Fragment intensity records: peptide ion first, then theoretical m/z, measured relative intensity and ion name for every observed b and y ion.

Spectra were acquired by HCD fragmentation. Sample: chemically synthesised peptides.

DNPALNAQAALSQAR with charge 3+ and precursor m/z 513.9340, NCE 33
175.119,421 y1
230.077,323 b2
246.156,81 y2
287.669,20 y5++
327.130,400 b3
374.215,156 y3
398.167,302 b4
461.247,1000 y4
511.251,141 b5
574.331,865 y5
625.294,171 b6
645.368,784 y6
655.862,22 y13++
696.331,81 b7
716.405,914 y7
844.464,192 y8
895.427,23 b9
915.501,124 y9
1029.544,108 y10
1142.628,52 y11
1213.665,18 y12

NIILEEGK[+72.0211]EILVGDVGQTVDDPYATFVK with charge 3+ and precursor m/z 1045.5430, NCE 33
147.113,121 y1
197.128,15 y3++
228.134,681 b2
246.181,100 y2
341.218,552 b3
393.250,186 y3
413.229,14 y7++
454.302,124 b4
485.266,54 b8++
494.297,273 y4
549.787,31 b9++
565.334,149 y5
583.345,122 b5
606.330,22 b10++
662.872,22 b11++
712.388,80 b6
728.398,39 y6
769.409,57 b7
825.451,1000 y7
940.477,289 y8
969.525,156 b8
1055.504,478 y9
1098.568,406 b9
1154.573,376 y10
1155.589,253 b21++
1211.652,269 b10
1255.620,370 y11
1324.736,97 b11
1383.679,46 y12
1440.701,336 y13
1539.769,37 y14
1654.796,23 y15
1711.817,91 y16

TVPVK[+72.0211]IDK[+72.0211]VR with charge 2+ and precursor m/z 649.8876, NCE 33
175.119,193 y1
201.123,161 b2
274.187,30 y2
298.176,19 b3
397.245,336 b4
451.769,86 y6++
474.303,185 y3
501.303,68 y7++
549.830,900 y8++
589.330,324 y4
702.414,572 y5
825.472,19 b7
902.531,1000 y6
1001.599,285 y7
1098.652,753 y8

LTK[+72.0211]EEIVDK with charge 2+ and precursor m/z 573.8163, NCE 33
147.113,386 y1
215.139,307 b2
262.140,510 y2
302.171,281 y5++
361.208,381 y3
415.255,42 b3
466.750,326 y7++
474.292,247 y4
517.274,449 y8++
544.298,98 b4
603.335,320 y5
673.340,157 b5
732.377,809 y6
932.494,1000 y7
1033.541,586 y8

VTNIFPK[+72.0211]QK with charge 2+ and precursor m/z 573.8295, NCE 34
147.113,32 y1
201.123,153 b2
275.171,86 y2
286.674,9 y4++
315.166,162 b3
360.208,16 y5++
428.250,41 b4
475.287,98 y3
572.340,1000 y4
719.409,652 y5
832.493,149 y6
946.536,231 y7
1047.583,76 y8